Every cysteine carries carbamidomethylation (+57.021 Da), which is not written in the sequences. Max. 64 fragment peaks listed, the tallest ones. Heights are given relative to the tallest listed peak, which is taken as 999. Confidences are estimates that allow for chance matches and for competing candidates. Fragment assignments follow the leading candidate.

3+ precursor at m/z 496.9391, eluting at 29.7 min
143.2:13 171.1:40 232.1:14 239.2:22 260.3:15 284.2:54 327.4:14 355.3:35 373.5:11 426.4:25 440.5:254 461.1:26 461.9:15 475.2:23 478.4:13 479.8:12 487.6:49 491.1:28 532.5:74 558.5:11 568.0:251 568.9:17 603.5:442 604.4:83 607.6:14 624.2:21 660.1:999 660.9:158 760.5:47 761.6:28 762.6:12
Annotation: y4 = 487.6 | y9^2 = 475.2 | y10^2 = 532.5 | y11^2 = 568.0 | y12^2 = 603.5 | y13^2 = 660.1 | y13^3 = 440.5 | b2 = 171.1 | b3 = 284.2 | b4 = 355.3 | b5 = 426.4 | p-H2O^3 = 491.1
Rank 1: GILAADESTGSIAKR
Certainty: 90%
Not ruled out: none in contention
Mods: none; Theoretical neutral mass: 1487.7944 Da; Mass error: +0.7 ppm; Neutral mass: 1487.795 Da; Stretches of unproven order: G1-I2, E7-S11, I12-R15

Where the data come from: Sample organism: Mus musculus. Cochlear proteomes of adult mice with normal hearing and with noise-induced hearing loss (after 130 dB SPL white noise) were compared, with neonatal mice as a third group. The aim was to find proteins and pathways linked to hearing loss and regeneration. Conditions of this sample: strain: BALB/c; material: cochlea. Digestion of the proteins employed trypsin. Recorded with CID fragmentation (instrument: LTQ Orbitrap Velos). Expect fragment mass errors of up to 0.5 m/z.